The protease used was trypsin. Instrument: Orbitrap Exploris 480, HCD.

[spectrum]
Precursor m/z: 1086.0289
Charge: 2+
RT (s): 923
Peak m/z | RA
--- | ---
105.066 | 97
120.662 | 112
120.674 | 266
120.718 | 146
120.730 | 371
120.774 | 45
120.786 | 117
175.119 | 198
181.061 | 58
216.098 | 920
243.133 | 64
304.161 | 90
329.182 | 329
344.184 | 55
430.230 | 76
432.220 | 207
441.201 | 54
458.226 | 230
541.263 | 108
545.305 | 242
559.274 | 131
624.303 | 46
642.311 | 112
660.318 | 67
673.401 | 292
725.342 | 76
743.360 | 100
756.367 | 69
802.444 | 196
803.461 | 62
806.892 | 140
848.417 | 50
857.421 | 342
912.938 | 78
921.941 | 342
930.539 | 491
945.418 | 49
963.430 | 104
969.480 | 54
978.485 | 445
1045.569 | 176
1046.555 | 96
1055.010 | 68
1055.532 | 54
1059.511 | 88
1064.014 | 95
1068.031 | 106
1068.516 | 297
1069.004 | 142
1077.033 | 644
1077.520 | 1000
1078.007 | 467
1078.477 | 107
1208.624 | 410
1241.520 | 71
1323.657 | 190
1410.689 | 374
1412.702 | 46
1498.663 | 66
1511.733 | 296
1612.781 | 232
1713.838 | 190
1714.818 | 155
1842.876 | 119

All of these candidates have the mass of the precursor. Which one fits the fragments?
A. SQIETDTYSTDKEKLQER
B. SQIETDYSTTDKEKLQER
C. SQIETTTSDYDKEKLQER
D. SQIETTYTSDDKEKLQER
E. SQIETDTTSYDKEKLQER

The answer is SQIETTTSDYDKEKLQER, option C. Count of matched b and y ions: 21 for A, 21 for B, 28 for C, 25 for D and 23 for E.

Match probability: 99%
Annotated peaks:
| m/z | ion |
|---|---|
| 175.119 | y1 |
| 304.161 | y2 |
| 432.220 | y3 |
| 545.305 | y4 |
| 673.401 | y5 |
| 802.444 | y6 |
| 930.539 | y7 |
| 1045.569 | y8 |
| 1208.624 | y9 |
| 1323.657 | y10 |
| 1410.689 | y11 |
| 1511.733 | y12 |
| 756.367 | y12 2+ |
| 1612.781 | y13 |
| 806.892 | y13 2+ |
| 1713.838 | y14 |
| 857.421 | y14 2+ |
| 1842.876 | y15 |
| 921.941 | y15 2+ |
| 978.485 | y16 2+ |
| 216.098 | b2 |
| 329.182 | b3 |
| 458.226 | b4 |
| 559.274 | b5 |
| 660.318 | b6 |
| 963.430 | b9 |
| 1241.520 | b11 |
| 1498.663 | b13 |
| 848.417 | y14-H2O 2+ |
| 912.938 | y15-H2O 2+ |
| 969.480 | y16-H2O 2+ |
| 441.201 | b4-NH3 |
| 541.263 | b5-H2O |
| 642.311 | b6-H2O |
| 743.360 | b7-H2O |
| 945.418 | b9-H2O |
| 430.230 | a4 |
| 1077.033 | prec-H2O 2+ |
| 1077.520 | prec-NH3 2+ |
| 243.133 | internal IE |
| 344.184 | internal IET |